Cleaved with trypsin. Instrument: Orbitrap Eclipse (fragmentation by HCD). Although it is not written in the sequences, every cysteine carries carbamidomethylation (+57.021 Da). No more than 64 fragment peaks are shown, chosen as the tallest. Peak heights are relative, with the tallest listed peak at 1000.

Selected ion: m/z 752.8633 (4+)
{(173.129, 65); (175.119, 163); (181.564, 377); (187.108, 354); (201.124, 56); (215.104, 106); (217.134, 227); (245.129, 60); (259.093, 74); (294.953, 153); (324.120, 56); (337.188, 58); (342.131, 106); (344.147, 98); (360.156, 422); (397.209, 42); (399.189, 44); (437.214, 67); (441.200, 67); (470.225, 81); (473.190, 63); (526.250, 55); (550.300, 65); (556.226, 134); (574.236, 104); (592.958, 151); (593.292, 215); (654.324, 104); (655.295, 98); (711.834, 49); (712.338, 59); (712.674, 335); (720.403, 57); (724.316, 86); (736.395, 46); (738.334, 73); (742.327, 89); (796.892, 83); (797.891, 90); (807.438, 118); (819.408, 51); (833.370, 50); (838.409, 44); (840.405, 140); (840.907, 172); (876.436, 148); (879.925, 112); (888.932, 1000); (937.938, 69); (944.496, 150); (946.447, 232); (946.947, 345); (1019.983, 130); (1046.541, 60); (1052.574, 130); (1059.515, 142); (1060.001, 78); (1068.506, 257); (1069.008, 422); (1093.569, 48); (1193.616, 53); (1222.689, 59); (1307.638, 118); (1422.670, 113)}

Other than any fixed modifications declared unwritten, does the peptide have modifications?
Yes. To be listed: acetylation on K14 and acetylation on K21.

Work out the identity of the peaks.
y1 +R (175.119), y3 +FD (437.214), y4 +L (550.300), y5 +K[Acetyl] (720.403), y6 +S (807.438), y7 +H (944.496), y8 +D (1059.515), y10 +TF (1307.638), y10++ (654.324), y11 +D (1422.670), y11++ (711.834), y12++ +K[Acetyl] (796.892), y13++ +S (840.405), y14++ +P (888.932), y14+++ (592.958), y15++ +D (946.447), y16++ +F (1019.983), y17++ +P (1068.506), y17+++ (712.674), b2 +DV (215.104), b3 +E (344.147), b4 +E (473.190), b5 +T (574.236), y14-H2O++ (879.925), y15-NH3++ (937.938), y17-NH3++ (1060.001), b5-H2O (556.226), b6-H2O (655.295), b7-H2O (742.327), a2 (187.108), internal TV-CO (173.129), internal TV (201.124), internal PF-CO (217.134), internal PF (245.129), internal EE (259.093), internal PFD (360.156), internal DPSK[Acetyl] (470.225), y14+++ isotope (593.292), y11++ isotope (712.338), y13++ isotope (840.907), y15++ isotope (946.947), y17++ isotope (1069.008)

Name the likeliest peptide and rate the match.
1) DVEETVSIPFDPSK[Acetyl]DTFDHSK[Acetyl]LFDR (strong, 90%)